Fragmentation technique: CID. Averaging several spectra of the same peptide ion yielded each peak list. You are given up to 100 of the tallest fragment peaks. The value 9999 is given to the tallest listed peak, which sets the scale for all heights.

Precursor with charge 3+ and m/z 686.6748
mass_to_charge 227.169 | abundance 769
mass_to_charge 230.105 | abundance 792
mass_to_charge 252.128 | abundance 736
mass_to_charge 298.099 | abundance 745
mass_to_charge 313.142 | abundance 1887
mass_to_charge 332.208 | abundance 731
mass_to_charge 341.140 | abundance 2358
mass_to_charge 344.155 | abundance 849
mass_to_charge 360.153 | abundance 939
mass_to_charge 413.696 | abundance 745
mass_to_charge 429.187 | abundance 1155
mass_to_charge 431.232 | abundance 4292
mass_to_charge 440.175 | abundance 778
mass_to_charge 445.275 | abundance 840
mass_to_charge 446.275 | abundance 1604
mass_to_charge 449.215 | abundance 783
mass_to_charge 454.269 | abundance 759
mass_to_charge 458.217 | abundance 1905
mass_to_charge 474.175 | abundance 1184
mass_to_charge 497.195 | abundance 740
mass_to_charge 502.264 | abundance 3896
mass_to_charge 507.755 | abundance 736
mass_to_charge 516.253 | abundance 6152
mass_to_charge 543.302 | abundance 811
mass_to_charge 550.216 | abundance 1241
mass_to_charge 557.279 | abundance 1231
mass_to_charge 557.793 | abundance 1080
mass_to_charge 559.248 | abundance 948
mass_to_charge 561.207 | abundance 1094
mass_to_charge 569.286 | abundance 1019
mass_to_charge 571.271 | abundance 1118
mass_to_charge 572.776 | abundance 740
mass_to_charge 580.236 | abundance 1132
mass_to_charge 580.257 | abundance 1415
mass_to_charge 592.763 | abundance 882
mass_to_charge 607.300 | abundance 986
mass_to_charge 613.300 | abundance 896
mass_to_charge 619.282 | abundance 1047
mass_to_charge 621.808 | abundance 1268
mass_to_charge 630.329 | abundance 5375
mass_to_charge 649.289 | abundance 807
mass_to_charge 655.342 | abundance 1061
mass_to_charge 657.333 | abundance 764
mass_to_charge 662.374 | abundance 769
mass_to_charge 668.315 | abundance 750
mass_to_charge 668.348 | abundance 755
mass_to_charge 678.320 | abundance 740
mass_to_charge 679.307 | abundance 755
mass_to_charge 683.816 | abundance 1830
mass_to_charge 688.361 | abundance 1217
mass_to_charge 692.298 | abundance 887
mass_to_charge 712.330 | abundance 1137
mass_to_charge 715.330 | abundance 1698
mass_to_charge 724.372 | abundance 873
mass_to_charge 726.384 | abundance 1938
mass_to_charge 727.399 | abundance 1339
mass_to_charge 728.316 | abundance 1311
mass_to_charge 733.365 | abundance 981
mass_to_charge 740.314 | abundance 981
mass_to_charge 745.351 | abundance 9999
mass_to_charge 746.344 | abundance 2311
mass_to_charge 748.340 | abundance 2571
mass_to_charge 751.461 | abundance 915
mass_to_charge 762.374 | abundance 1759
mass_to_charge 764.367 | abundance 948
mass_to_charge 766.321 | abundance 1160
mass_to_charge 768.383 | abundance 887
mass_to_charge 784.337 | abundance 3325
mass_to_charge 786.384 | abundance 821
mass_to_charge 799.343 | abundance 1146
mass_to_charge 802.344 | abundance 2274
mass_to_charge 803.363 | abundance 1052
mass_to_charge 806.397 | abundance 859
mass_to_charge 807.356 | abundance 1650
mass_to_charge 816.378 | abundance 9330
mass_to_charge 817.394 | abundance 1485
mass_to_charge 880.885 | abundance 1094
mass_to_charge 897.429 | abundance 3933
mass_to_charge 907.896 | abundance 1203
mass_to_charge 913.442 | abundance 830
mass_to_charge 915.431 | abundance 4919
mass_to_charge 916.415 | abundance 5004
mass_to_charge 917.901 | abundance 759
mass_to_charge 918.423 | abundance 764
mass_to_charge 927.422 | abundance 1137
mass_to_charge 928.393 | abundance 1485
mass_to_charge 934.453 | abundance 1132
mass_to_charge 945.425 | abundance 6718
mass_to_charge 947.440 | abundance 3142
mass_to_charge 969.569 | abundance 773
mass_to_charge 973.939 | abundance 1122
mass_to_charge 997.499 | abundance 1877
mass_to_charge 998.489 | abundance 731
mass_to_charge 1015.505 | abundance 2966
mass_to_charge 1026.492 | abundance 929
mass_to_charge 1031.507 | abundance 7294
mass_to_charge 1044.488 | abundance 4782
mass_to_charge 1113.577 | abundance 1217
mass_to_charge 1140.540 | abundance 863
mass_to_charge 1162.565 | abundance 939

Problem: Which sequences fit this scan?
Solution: VEAEQGTSLVVEADQAAQGR
Match confidence: very strong

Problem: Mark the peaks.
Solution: 429.187 b4, 431.232 y4, 502.264 y5, 613.300 y6-NH3, 630.329 y6, 715.330 b7, 728.316 y7-NH3, 745.351 y7, 746.344 y7 iso1, 784.337 b8-H2O, 799.343 y8-NH3, 802.344 b8, 806.397 y16-H2O^2+, 816.378 y8, 817.394 y8 iso1, 897.429 b9-H2O, 915.431 b9, 927.422 y9-H2O, 928.393 y9-NH3, 945.425 y9, 997.499 b10-NH3, 998.489 b10-NH3 iso1, 1026.492 y10-H2O, 1044.488 y10, 1113.577 b11